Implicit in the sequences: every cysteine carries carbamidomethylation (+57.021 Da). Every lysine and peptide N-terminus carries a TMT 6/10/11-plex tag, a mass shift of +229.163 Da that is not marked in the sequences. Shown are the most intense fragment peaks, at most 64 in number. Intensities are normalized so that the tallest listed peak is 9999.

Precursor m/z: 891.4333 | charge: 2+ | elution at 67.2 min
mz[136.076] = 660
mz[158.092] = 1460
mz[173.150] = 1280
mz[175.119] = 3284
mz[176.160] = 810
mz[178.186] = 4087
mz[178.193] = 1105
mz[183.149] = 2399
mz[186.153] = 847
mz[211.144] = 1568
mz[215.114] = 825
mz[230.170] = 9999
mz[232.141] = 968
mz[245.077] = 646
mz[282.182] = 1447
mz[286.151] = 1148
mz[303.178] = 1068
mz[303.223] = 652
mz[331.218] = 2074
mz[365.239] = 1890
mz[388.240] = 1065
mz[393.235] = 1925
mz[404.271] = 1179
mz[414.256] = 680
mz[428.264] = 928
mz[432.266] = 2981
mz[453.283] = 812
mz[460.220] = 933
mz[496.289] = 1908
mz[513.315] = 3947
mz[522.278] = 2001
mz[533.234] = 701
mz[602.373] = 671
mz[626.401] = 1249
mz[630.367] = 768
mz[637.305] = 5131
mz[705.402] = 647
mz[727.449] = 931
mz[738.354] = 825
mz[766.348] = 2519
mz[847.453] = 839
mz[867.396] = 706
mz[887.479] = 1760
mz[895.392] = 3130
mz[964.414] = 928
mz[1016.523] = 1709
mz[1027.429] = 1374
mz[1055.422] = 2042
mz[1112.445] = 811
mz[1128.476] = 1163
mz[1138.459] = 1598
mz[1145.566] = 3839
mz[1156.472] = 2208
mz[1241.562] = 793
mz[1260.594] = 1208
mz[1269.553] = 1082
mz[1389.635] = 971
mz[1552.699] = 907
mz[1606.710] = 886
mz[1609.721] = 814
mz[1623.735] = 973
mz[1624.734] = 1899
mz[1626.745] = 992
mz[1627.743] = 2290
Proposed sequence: YEDEECTLPIAGR (99%)
Modified residues: only the fixed ones; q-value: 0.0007; Source protein: Fibrillin-1 (FBN1, P35555); Protein positions: 962-974; Species: Homo sapiens; Neutral mass: 1780.852 Da
Labelled peaks:
Imm-Y 136.076
y1-NH3 158.092
y1 175.119
int. LP-CO 183.149
int. LP 211.144
y2-NH3 215.114
cleaved tag 230.170
y2 232.141
int. ED 245.077
int. PIA 282.182
y3-NH3 286.151
y3 303.178
a1 365.239
b1 393.235
y5-NH3 496.289
y5 513.315
b2 522.278
y6 626.401
b3 637.305
y7 727.449
a4 738.354
b4 766.348
a5 867.396
y8 887.479
b5 895.392
y9 1016.523
a6 1027.429
b6 1055.422
a7 1128.476
b7-H2O 1138.459
y10 1145.566
b7 1156.472
a8 1241.562
y11 1260.594
b8 1269.553
y12 1389.635

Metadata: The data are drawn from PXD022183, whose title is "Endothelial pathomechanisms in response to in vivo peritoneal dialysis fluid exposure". The sample derives from Homo sapiens. Proteolysis: trypsin. Fragmentation was carried out by HCD, with Q Exactive as the instrument.